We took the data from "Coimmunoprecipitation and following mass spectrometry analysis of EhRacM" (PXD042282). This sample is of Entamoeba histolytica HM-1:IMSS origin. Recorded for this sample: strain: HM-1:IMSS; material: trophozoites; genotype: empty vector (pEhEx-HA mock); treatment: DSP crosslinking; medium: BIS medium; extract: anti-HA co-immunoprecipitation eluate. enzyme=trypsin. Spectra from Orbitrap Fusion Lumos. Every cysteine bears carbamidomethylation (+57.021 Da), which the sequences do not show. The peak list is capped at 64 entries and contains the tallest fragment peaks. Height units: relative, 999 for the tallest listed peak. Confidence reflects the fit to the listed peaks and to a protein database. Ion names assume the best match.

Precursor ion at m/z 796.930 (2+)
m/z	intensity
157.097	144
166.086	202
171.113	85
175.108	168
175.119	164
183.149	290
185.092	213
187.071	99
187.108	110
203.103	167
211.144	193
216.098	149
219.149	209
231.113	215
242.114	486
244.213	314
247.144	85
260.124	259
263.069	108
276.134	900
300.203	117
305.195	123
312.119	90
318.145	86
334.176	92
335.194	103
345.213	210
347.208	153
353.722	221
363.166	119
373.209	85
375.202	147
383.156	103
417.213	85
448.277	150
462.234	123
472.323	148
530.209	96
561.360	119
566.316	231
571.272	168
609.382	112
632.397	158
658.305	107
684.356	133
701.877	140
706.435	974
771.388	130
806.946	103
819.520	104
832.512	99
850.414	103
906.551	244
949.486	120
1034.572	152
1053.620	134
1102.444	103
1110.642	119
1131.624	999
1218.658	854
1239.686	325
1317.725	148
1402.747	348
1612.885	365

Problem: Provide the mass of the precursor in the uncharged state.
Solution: 1591.845 Da = 2 × (m/z − 1.00728).

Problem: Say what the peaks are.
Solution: 335.194 is y3 +STK | 448.277 is y4 +L | 561.360 is y5 +I | 632.397 is y6 +A | 832.512 is y8 +SL | 1034.572 is y10 +SD | 1131.624 is y11 +P | 566.316 is y11 2+ | 1218.658 is y12 +S | 1317.725 is y13 +V | 276.134 is b3 +GAF | 375.202 is b4 +V | 462.234 is b5 +S | 347.208 is a4 | 334.176 is internal FVS | 571.272 is internal PSDSLA

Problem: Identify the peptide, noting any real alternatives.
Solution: GAFVSPSDSLAILSTK 0.99

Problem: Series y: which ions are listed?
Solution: y3, y4, y5, y6, y8, y10, y11, y12 and y13.

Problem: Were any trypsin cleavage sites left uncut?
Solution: None present.

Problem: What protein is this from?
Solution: Phosphoglucomutase (PGM, O15820), residues 301 to 316.